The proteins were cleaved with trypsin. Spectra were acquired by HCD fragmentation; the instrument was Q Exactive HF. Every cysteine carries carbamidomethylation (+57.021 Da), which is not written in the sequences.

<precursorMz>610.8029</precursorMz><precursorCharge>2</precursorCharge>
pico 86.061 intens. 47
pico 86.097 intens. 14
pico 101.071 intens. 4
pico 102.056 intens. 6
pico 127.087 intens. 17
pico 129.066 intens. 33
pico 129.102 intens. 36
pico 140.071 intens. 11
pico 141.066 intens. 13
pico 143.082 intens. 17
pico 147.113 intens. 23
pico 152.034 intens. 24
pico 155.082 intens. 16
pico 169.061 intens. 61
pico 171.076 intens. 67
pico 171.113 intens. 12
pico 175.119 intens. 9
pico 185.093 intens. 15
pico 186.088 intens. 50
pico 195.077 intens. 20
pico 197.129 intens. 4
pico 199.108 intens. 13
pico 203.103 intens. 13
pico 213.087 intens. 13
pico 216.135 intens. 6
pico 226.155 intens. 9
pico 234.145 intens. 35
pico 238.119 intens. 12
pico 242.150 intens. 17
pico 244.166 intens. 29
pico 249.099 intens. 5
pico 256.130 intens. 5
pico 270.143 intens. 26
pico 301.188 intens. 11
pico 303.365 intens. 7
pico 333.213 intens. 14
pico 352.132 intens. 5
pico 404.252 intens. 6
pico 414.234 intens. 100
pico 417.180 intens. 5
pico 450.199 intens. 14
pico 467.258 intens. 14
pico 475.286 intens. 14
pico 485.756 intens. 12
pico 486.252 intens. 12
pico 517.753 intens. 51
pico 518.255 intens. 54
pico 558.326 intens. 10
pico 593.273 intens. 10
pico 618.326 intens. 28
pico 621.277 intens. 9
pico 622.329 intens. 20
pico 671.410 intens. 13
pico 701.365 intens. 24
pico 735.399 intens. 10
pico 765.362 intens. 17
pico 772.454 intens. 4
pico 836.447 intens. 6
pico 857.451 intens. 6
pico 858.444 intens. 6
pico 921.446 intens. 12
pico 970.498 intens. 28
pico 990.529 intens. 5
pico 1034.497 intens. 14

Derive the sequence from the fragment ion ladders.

With a charge of 2+, the precursor at m/z 610.8029 amounts to 1219.591 Da as a neutral molecule.

y ions, from the C-terminus, starting at water plus a proton (19.018):
y1 147.113: +128.095 = K
y2 234.145: +87.032 = S
y3 333.213: +99.068 = V
y4 404.252: +71.039 = A
y5 475.286: +71.034 = A
y6 622.329: +147.043 = M(+15.99)
y7 735.399: +113.070 = L/I
y8 836.447: +101.048 = T
y10 990.529: +154.082 = a gap that may be G + P (this step gives no order)
Going from the last y ion to the whole peptide (MH+): 230.07 = possibly D + D

These singly charged ions give only part of the sequence: <230.07><154.082>TLM(+15.99)AAVSK. Leu and Ile weigh the same, so both are written L.

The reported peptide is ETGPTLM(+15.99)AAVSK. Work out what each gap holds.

Gap 230.07 -> ET (230.090)
Gap 154.082 -> GP (154.074)
Whole peptide: calculated 1219.612 Da, measured 1219.591.

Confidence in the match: probable
Peak labels: y1 = 147.11, y2 = 234.15, y3 = 333.21, y4 = 404.25, y5 = 475.29, y6 = 622.33, y7 = 735.40, y8 = 836.45, y9++ = 467.26, y10 = 990.53, y1-H2O = 129.10, y2-H2O = 216.14, y6-CH4SO = 558.33, y7-CH4SO = 671.41, y8-CH4SO = 772.45, b2-H2O = 213.09, a1 = 102.06, a2 = 203.10, immonium L/I = 86.10